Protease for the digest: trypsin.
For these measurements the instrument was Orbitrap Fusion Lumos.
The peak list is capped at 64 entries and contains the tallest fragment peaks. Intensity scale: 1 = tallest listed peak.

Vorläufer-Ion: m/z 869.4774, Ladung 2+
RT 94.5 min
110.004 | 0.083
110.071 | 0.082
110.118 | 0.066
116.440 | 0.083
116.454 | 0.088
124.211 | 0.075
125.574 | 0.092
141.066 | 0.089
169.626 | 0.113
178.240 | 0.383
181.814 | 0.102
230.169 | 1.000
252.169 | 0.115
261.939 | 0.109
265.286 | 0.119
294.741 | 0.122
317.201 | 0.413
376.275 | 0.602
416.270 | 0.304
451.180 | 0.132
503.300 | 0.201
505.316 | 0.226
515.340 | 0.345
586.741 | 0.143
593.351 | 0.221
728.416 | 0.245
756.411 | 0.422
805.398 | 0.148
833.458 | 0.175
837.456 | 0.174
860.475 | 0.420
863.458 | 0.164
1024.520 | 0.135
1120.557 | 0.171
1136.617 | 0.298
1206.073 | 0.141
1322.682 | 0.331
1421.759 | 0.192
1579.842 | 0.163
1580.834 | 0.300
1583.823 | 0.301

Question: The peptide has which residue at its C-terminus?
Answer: The residue is lysine (K).

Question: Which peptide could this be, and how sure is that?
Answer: (tmt)-SVSSC(cam)IEQLEK(tmt)
Confidence: secure, 99%

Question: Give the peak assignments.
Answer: 376.275 y1; 505.316 y2; 1322.682 y9; 1421.759 y10; 317.201 b1; 416.270 b2; 503.300 b3; 863.458 b6; 1120.557 b8; 860.475 prec-H2O²⁺; 230.169 tag ion

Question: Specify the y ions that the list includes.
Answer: y1, y2, y9 and y10.

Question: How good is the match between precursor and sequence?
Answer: The mass error is +1.0 ppm, as the calculated m/z is 869.4765.

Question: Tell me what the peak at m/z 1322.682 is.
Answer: Peak at m/z 1322.682, assigned y9: the last 9 residues (SSCIEQLEK), charge 1+.

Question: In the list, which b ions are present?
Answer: b1, b2, b3, b6 and b8.